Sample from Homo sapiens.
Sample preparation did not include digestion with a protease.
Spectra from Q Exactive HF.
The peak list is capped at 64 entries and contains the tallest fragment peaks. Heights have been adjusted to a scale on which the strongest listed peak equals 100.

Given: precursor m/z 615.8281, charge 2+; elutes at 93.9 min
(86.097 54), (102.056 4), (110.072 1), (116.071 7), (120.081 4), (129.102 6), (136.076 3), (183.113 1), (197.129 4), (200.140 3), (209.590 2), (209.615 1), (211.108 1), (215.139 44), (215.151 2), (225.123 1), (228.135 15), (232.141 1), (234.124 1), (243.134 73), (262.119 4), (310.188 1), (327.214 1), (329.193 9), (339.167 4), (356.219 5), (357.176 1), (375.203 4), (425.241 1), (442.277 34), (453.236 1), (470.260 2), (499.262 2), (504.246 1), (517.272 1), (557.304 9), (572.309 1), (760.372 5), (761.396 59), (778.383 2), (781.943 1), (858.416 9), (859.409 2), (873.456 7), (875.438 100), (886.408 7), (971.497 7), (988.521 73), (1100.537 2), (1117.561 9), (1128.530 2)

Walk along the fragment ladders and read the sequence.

The precursor ion at m/z 615.8281 carries charge 2+, so its neutral mass is 1229.642 Da.

y ions in order from the C-terminus, measured from water plus a proton (19.018):
y1 116.071: +97.053 = P
y3 329.193: +213.122 = possibly G + R, or N + V (order not shown)
y4 442.277: +113.084 = L/I
y5 557.304: +115.027 = D
y7 761.396: +204.092 = possibly F + G (order not shown)
y8 875.438: +114.042 = N
y9 988.521: +113.083 = L/I
y10 1117.561: +129.040 = E
The last y ion falls 113.09 short of MH+, which corresponds to L/I

b series, reading in from the N-terminus, initial value a proton (1.007):
b2 243.134: +242.127 = possibly E + L/I, or K + N (order not shown)
b3 356.219: +113.085 = L/I
b4 470.260: +114.041 = N

The steps fix LELN[204.092 Da]DL[213.122 Da]P, where a mass stands for residues that they leave open. I and L are not distinguished.

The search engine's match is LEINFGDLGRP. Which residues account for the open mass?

204.092 = FG (calculated 204.090)
213.122 = GR (calculated 213.123)
The peptide's calculated mass is 1229.640 Da.

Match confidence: firm, 99%
What each peak is: 875.438 = y8, 988.521 = y9, 243.134 = b2, 761.396 = y7, 86.097 = imm(L/I), 215.139 = a2, 442.277 = y4, 228.135 = internal IN, 858.416 = y8-NH3, 557.304 = y5, 1117.561 = y10, 329.193 = y3, 971.497 = y9-NH3, 116.071 = y1, 356.219 = b3, 120.081 = imm(F), 262.119 = internal NF, 102.056 = imm(E), 339.167 = internal EIN-H2O, 375.203 = internal INF, 200.140 = internal IN-CO, 1100.537 = y10-NH3, 470.260 = b4, 504.246 = internal EINF, 327.214 = internal LGR, 357.176 = internal EIN, 225.123 = b2-H2O, 453.236 = b4-NH3, 234.124 = internal NF-CO